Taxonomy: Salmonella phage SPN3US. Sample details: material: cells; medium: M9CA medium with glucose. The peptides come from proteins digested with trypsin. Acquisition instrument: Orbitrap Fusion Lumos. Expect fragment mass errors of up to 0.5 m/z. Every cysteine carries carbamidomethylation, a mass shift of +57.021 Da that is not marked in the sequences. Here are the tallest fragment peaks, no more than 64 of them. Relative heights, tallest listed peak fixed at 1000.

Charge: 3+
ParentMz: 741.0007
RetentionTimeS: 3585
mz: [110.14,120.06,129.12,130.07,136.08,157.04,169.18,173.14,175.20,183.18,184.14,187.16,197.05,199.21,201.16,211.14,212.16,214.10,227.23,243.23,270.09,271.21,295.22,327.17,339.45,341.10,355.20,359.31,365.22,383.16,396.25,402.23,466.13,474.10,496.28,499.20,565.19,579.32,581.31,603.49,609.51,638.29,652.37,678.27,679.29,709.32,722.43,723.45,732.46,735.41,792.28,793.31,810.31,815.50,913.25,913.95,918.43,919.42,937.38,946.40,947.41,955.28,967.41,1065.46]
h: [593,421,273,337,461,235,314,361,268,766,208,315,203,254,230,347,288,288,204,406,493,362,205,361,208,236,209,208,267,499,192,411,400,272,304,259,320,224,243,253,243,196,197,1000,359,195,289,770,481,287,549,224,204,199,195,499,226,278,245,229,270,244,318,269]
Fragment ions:
120.06	imm F
136.08	imm Y
157.04	y1-H2O
175.20	y1
295.22	b2
466.13	y3
579.32	y9(2+)
581.31	y4 or b11-H2O(2+)
678.27	y5
679.29	y5+i
792.28	y6
793.31	y6+i
937.38	y7-H2O
955.28	y7
Likeliest peptide: FM[Oxidation]GITSVTPNDSYNPDYQR [high, 99%]
Elemental formula: C96H141N25O34S; Intensity explained: 25%; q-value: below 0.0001; From protein: Virion structural protein (SPN3US_0139, G5DEN2); Precursor neutral mass: 2219.980 Da